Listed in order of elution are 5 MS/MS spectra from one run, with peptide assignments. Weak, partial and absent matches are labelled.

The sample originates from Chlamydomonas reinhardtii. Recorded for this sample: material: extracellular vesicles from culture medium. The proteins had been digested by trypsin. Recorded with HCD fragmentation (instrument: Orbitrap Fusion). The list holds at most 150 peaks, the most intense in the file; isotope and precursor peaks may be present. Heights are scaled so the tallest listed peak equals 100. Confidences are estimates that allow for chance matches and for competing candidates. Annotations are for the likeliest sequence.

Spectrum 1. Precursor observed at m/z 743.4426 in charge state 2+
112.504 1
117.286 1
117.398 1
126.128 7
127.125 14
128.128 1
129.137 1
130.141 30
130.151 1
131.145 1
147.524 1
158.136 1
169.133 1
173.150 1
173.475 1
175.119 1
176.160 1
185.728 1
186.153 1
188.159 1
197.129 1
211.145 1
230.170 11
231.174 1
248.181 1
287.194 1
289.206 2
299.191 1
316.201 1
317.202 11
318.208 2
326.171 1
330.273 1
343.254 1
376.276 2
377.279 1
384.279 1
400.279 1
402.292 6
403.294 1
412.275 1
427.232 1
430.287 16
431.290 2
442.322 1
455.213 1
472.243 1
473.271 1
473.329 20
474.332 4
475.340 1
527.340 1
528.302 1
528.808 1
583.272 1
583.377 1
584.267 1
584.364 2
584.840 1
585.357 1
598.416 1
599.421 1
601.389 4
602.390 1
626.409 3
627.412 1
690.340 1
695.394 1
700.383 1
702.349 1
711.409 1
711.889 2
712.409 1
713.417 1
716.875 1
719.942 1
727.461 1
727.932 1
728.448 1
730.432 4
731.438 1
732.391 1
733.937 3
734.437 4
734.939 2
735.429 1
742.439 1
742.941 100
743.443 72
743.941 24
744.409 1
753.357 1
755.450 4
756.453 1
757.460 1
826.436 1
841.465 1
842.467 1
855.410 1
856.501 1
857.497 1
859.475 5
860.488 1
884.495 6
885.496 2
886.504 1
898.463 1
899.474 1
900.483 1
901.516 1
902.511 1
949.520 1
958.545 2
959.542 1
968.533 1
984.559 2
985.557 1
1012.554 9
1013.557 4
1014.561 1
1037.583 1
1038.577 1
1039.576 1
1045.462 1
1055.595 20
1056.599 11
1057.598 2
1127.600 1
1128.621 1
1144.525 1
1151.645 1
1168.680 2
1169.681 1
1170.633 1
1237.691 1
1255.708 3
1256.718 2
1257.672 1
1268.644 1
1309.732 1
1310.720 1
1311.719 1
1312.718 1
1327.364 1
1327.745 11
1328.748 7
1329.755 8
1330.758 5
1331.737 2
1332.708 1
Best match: no reliable match
Precursor neutral mass: 1484.871 Da
Part of the spectrum fits: (+229.16)-SLPVEEQPK(+229.16) (2+), giving 376.276: y1+ | 430.287: b2+ | 473.329: y2+ | 527.340: b3+ | 601.389: y3+ | 626.409: b4+ | 730.432: y4+ | 755.450: b5+ | 859.475: y5+ | 884.495: b6+ | 958.545: y6+ | 1012.554: b7+ | 1055.595: y7+ | 1168.680: y8+

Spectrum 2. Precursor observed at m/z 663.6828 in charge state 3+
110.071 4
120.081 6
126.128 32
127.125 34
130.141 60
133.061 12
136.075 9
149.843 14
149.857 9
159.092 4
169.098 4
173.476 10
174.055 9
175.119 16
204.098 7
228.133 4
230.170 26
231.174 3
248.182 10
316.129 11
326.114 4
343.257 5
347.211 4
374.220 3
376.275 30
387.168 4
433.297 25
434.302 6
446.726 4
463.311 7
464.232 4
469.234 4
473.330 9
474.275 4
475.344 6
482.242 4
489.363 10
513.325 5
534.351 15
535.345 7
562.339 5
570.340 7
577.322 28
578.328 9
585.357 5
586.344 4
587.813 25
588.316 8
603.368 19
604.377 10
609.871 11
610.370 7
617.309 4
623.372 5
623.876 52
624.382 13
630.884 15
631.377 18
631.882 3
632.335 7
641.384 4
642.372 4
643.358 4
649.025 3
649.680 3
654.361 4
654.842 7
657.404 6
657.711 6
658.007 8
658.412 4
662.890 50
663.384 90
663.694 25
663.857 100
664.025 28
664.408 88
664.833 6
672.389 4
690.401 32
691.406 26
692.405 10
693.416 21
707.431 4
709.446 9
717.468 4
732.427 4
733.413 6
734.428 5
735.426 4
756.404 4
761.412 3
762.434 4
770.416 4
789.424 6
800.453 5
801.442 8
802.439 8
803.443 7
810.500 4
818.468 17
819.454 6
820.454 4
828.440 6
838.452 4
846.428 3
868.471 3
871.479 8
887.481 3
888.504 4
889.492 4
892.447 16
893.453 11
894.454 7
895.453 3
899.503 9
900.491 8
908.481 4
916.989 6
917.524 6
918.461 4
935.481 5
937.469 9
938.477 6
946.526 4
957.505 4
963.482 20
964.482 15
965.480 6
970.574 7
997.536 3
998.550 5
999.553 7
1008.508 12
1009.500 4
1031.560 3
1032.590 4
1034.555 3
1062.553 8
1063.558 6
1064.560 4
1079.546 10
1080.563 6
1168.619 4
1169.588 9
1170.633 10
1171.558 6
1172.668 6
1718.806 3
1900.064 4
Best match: unidentified
Precursor neutral mass: 1988.027 Da

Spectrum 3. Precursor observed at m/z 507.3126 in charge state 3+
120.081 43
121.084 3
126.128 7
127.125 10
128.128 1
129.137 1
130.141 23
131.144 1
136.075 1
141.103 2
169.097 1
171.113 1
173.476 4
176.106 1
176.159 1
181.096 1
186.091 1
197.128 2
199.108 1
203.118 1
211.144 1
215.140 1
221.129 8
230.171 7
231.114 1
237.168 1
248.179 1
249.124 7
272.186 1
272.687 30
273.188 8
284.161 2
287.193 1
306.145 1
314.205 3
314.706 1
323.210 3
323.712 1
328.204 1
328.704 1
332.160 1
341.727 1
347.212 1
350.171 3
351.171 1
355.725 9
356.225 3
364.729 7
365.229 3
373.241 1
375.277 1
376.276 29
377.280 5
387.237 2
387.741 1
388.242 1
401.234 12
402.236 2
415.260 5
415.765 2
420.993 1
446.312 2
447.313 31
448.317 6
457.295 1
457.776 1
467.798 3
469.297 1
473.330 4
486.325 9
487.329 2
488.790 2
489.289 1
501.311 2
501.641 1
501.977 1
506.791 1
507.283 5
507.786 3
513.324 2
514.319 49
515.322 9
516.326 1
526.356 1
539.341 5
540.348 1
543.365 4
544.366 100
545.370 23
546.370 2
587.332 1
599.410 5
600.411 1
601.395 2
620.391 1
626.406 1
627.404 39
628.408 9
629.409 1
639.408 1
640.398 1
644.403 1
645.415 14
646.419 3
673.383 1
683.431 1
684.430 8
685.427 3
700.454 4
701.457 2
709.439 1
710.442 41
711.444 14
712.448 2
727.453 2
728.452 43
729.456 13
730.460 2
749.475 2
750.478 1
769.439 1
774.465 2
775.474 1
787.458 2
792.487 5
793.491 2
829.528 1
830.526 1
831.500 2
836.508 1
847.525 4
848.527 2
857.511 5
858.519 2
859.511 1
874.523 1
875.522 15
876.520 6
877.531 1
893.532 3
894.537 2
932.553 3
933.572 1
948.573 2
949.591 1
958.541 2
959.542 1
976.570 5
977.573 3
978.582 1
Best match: unidentified
Precursor neutral mass: 1518.916 Da

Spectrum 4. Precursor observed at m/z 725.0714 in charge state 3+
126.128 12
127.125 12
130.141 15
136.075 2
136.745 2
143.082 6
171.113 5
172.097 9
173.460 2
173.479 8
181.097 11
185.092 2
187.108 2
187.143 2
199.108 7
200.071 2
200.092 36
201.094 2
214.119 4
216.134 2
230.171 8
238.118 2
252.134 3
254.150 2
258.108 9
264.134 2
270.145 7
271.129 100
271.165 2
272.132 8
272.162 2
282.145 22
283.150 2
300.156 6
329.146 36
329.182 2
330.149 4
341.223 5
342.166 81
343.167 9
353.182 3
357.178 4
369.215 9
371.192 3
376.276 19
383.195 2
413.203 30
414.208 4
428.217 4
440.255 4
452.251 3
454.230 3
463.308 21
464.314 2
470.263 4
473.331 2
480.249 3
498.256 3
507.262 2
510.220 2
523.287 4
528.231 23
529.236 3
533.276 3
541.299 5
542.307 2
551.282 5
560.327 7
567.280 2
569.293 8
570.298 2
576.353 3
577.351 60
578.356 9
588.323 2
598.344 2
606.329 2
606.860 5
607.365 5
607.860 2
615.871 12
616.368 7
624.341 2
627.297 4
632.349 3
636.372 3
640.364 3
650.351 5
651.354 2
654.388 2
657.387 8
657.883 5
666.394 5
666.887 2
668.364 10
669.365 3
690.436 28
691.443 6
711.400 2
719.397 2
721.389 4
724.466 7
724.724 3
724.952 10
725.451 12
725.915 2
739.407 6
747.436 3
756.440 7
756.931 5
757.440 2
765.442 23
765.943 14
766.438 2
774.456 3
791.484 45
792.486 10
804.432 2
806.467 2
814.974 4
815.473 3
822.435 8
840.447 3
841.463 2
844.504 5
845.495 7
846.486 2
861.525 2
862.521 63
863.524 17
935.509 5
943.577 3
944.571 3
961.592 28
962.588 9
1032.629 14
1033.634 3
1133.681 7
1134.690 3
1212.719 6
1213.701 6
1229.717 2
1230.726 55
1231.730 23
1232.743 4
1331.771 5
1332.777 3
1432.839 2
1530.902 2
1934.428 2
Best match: unidentified
Precursor neutral mass: 2172.192 Da

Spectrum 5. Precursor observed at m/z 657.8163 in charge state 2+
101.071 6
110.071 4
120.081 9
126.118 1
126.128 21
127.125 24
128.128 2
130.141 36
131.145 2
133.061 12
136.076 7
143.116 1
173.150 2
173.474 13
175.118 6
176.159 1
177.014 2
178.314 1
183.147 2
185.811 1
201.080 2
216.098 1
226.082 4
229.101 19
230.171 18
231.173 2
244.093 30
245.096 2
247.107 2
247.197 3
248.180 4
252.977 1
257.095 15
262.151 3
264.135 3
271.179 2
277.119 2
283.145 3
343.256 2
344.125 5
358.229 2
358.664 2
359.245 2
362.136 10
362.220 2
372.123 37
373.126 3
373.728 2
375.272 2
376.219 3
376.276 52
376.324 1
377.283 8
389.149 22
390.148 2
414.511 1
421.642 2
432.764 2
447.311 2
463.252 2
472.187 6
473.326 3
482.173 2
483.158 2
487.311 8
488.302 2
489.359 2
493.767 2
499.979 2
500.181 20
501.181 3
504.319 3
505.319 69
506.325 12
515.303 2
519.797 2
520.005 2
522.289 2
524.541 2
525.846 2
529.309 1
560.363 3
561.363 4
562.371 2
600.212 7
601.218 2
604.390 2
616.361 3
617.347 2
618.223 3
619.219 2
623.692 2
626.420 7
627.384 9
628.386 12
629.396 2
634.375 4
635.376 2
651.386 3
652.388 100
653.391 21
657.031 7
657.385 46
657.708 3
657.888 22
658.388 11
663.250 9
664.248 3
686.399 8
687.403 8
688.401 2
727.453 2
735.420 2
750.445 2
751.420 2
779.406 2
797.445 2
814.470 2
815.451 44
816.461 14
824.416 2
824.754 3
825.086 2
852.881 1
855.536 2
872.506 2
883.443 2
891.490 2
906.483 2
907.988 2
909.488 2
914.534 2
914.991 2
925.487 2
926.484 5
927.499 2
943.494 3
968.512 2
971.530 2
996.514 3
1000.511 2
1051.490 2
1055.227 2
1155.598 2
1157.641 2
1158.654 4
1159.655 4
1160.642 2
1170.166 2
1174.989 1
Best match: none found
Precursor neutral mass: 1313.618 Da